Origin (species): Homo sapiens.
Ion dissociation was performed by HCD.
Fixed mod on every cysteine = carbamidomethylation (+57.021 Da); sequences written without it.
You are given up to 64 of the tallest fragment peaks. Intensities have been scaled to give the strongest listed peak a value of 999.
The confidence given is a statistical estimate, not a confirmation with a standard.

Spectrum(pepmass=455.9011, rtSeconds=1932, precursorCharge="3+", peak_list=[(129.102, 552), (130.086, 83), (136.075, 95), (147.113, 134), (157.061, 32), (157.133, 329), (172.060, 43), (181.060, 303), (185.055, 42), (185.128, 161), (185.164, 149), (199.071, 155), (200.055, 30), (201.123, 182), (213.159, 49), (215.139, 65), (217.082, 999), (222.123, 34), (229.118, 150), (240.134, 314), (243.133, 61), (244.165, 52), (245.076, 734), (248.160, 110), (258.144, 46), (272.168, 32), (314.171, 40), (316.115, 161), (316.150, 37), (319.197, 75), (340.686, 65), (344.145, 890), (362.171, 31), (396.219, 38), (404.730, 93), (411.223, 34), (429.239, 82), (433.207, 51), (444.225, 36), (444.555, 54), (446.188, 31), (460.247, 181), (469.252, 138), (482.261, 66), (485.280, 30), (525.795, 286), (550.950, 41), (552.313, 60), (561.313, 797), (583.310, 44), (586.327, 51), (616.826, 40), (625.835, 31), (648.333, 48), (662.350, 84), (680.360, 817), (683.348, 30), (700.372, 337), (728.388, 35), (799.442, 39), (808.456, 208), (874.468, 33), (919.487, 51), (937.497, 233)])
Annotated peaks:
147.113 → y1 +K
248.160 → y2 +T
319.197 → y3 +A
482.261 → y4 +Y
583.310 → y5 +T
680.360 → y6 +P
340.686 → y6^2+
808.456 → y7 +K
404.730 → y7^2+
937.497 → y8 +E
469.252 → y8^2+
525.795 → y9^2+ +I
561.313 → y10^2+ +A
625.835 → y11^2+ +E
245.076 → b2 +DE
316.115 → b3 +A
129.102 → y1-H2O
130.086 → y1-NH3
662.350 → y6-H2O
396.219 → y7-NH3^2+
919.487 → y8-H2O
460.247 → y8-H2O^2+
552.313 → y10-H2O^2+
616.826 → y11-H2O^2+
217.082 → a2
683.348 → prec^2+
157.133 → internal-AI-CO
185.128 → internal-AI
215.139 → internal-IE-CO
240.134 → internal-EK-H2O
243.133 → internal-IE
258.144 → internal-EK
314.171 → internal-EAI
362.171 → internal-PTY
433.207 → internal-PTYA
136.075 → Y immonium
Interpretation: DEAIEKPTYATK [almost certain]
Modified residues: none
Protein's organism: Homo sapiens
Observed mass: 1364.681 Da